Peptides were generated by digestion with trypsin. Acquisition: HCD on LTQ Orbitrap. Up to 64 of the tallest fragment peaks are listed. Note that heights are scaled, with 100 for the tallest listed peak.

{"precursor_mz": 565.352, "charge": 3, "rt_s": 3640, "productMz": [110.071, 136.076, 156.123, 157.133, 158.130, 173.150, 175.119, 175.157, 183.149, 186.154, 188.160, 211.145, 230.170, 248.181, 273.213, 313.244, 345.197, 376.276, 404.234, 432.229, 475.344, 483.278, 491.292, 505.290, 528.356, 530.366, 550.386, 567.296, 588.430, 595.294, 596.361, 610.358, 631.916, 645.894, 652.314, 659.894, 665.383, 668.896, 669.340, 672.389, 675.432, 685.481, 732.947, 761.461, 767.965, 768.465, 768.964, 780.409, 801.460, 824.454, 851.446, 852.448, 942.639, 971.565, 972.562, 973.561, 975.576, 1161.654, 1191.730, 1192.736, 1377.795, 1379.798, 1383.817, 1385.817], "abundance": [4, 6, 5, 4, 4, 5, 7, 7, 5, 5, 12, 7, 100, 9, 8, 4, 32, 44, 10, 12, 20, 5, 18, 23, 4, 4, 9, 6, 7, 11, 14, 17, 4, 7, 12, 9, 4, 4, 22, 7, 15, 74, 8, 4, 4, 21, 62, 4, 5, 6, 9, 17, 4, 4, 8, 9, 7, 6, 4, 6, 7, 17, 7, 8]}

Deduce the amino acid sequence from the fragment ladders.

With a charge of 3+, the precursor at m/z 565.352 amounts to 1693.034 Da as a neutral molecule.

Stepping through the y ions from the C-terminus, beginning from water plus a proton (19.018):
y1 376.276: +357.258 = K(+229.16)
y2 475.344: +99.068 = V
y3 588.430: +113.086 = L/I
y4 685.481: +97.051 = P
The last y ion falls 1008.56 short of MH+, which corresponds to a gap, left open

b series, N-terminal residue first, counted from a proton (1.007):
b1 345.197: +344.190 = D with the terminal +229.16
b2 432.229: +87.032 = S
b3 595.294: +163.065 = Y
b4 652.314: +57.020 = G

b 652.314 plus y 685.481 differs from the neutral mass plus two protons by 357.25 = K(+229.16)

The matched sequence, (+229.16)-DSYGK(+229.16)PLVK(+229.16), has a theoretical mass of 1693.038 Da. The ladders do not distinguish L from I.

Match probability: 0.99
Assigned peaks:
ion	m/z
y1	376.276
y2	475.344
y3	588.430
y4	685.481
y6^2	550.386
y7^2	631.916
y8^2	675.432
b1	345.197
b2	432.229
b3	595.294
b4	652.314
b5^2	505.290
b7^2	610.358
b8^2	659.894
a2	404.234
a3	567.296
int SYGK(+229.16)	665.383
Imm-Y	136.076
whole tag	230.170